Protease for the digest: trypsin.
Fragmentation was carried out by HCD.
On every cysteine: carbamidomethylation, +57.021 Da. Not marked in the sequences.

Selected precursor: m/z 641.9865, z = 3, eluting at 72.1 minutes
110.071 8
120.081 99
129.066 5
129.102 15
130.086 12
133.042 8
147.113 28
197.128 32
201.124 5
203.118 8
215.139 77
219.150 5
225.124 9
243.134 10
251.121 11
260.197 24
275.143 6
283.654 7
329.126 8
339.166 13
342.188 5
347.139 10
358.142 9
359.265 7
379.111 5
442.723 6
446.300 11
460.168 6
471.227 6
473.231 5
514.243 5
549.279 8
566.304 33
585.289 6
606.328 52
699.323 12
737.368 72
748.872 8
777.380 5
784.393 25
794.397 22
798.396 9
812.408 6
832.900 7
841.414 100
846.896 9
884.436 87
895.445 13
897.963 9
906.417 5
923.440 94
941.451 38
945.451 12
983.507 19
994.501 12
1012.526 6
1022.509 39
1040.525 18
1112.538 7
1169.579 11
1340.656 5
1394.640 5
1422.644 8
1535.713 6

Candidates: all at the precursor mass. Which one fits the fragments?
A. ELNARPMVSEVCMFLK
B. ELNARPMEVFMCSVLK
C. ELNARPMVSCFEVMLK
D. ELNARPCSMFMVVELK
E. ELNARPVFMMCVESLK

Choice B, ELNARPMEVFMCSVLK.

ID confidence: 99%
Peak labels: 120.081 [immonium F] | 129.102 [y1-H2O] | 130.086 [y1-NH3] | 133.042 [immonium C(cam)] | 147.113 [y1] | 215.139 [a2] | 225.124 [b2-H2O] | 243.134 [b2] | 260.197 [y2] | 283.654 [b5-H2O²⁺] | 329.126 [int CSV-H2O] | 339.166 [b3-H2O] | 342.188 [int NAR] | 347.139 [int CSV] | 358.142 [int PME] | 359.265 [y3] | 379.111 [int MCS] | 442.723 [y7²⁺] | 446.300 [y4] | 471.227 [b8²⁺] | 514.243 [int RPME] | 566.304 [b5-H2O] | 585.289 [b10-H2O²⁺] | 606.328 [y5] | 737.368 [y6] | 748.872 [y12²⁺] | 784.393 [y13²⁺] | 794.397 [b7-H2O] | 812.408 [b7] | 832.900 [y14-NH3²⁺] | 841.414 [y14²⁺] | 884.436 [y7] | 897.963 [y15²⁺] | 923.440 [b8-H2O] | 941.451 [b8] | 983.507 [y8] | 1012.526 [a9] | 1022.509 [b9-H2O] | 1040.525 [b9] | 1112.538 [y9] | 1169.579 [b10-H2O] | 1340.656 [y11]